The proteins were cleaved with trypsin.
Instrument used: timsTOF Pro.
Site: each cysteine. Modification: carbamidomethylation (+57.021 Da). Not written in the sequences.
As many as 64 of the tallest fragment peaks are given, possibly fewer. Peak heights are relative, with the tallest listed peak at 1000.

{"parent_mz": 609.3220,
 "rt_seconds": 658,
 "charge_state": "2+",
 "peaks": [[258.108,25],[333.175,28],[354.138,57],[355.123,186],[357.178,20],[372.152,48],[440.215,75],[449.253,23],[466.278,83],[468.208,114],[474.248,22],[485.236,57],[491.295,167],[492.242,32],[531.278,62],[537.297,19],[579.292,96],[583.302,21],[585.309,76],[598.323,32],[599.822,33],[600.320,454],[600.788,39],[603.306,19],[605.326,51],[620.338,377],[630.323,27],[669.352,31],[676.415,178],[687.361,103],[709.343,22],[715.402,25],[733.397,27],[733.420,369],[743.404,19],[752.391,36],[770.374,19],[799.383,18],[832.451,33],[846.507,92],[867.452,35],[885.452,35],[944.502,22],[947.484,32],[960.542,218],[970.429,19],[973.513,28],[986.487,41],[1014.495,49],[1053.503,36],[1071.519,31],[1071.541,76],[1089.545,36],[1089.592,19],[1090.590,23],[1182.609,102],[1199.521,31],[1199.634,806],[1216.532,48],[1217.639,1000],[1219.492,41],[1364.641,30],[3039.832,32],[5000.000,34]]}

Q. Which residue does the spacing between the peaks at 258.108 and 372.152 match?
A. A residue mass of 114.043, that of asparagine (N), matches the observed gap of 114.044.

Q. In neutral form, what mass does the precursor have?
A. 1216.629 Da, found by subtracting 1.00728 from the m/z and multiplying the difference by 2.

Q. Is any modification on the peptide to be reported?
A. No, nothing to report.

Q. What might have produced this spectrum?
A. QENLIESTRK (90%)

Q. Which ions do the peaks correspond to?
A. 600.320 -> precursor-H2O++ | 620.338 -> y5 | 733.420 -> y6 | 960.542 -> y8 | 355.123 -> b3-NH3 | 491.295 -> y4 | 468.208 -> b4-NH3 | 846.507 -> y7 | 1071.541 -> b9 | 354.138 -> b3-H2O | 485.236 -> b4 | 372.152 -> b3 | 598.323 -> b5 | 258.108 -> b2 | 1090.590 -> y9 13C | 357.178 -> ENL internal | 1089.592 -> y9 | 603.306 -> y5-NH3

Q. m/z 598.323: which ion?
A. Ion: b5. m/z: 598.323. Corresponds to the first 5 residues (QENLI), charge 1+.

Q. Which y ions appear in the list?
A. y4, y5, y6, y7, y8 and y9.

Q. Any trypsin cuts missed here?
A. Number missed: 1, directly after R9.

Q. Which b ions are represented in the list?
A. b2, b3, b4, b5 and b9.